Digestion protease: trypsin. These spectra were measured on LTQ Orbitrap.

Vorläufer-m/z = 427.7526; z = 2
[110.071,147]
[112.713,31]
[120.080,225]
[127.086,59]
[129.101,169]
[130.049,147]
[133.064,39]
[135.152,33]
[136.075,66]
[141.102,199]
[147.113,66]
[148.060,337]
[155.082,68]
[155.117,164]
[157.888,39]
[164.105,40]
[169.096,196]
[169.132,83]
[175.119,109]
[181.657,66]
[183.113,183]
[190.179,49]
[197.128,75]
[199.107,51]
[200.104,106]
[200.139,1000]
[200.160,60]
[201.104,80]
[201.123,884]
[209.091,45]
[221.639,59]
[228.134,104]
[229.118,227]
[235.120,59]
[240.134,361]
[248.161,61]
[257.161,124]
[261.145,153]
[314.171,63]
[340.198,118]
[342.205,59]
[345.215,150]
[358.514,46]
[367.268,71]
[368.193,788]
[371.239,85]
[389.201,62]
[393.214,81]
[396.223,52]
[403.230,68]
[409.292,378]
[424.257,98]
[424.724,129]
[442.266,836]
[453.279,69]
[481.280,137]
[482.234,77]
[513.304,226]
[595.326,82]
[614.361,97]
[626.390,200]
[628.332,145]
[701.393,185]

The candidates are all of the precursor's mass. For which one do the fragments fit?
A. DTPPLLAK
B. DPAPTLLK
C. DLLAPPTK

Answer C: DLLAPPTK. Matched b and y ions per candidate: 1 for A, 1 for B and 9 for C.

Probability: 99%
Identified fragments:
m/z 129.101: y1-H2O
m/z 147.113: y1
m/z 201.123: a2
m/z 221.639: y4(2+)
m/z 229.118: b2
m/z 248.161: y2
m/z 342.205: b3
m/z 345.215: y3
m/z 424.257: y4-H2O
m/z 442.266: y4
m/z 513.304: y5
m/z 626.390: y6